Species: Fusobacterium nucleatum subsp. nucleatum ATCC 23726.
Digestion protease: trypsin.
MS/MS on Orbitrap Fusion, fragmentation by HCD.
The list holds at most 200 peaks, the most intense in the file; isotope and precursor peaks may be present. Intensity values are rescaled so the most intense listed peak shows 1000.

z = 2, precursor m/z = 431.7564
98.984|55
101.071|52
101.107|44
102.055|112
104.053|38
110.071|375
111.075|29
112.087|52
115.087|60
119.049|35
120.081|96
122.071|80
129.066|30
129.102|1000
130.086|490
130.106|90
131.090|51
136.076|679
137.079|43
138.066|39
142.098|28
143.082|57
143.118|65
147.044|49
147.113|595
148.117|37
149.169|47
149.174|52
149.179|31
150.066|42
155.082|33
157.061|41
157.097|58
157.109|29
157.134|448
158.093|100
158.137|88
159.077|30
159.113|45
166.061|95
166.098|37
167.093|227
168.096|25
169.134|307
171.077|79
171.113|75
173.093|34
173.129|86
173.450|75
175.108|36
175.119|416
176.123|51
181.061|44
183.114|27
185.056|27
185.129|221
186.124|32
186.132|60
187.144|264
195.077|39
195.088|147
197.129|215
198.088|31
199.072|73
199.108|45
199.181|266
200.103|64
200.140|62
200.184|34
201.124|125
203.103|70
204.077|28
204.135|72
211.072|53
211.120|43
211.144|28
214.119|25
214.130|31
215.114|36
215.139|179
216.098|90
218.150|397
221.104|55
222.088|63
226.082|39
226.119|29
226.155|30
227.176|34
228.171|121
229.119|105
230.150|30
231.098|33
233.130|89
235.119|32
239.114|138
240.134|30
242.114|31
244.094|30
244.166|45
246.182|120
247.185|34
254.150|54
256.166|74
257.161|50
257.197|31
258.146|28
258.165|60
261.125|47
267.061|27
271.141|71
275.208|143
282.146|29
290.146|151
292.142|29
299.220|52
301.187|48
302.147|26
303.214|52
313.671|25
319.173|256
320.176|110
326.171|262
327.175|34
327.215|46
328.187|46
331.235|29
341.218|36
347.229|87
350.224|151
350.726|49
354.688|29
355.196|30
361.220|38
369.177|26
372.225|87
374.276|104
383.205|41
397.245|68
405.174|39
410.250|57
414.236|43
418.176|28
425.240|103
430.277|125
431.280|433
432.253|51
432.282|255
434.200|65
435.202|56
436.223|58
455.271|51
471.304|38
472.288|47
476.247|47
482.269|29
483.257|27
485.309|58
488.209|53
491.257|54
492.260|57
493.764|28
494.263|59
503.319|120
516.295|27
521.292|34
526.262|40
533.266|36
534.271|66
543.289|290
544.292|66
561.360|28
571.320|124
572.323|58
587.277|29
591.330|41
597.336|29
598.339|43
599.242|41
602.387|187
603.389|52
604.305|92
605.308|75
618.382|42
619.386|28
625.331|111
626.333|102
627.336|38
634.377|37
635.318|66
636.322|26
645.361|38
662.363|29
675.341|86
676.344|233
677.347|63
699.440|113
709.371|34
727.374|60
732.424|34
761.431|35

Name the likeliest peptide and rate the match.
YPVEVKK, probability 0.99

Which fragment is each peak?
129.102,y1-H2O
136.076,Imm-Y
147.113,y1
130.086,y1-NH3
326.171,internal PVE
602.387,y5
350.224,y6^2+
275.208,y2
503.319,y4
699.440,y6
102.055,Imm-E
374.276,y3
425.240,internal PVEV
130.106,y1-H2O 13C
233.130,a2
485.309,y4-H2O
603.389,y5 13C
131.090,y1-NH3 13C
350.726,y6^2+ 13C
261.125,b2
328.187,internal VEV
101.107,Imm-K
137.079,Imm-Y 13C
148.117,y1 13C
341.218,y6-H2O^2+
327.175,internal PVE 13C
257.197,y2-H2O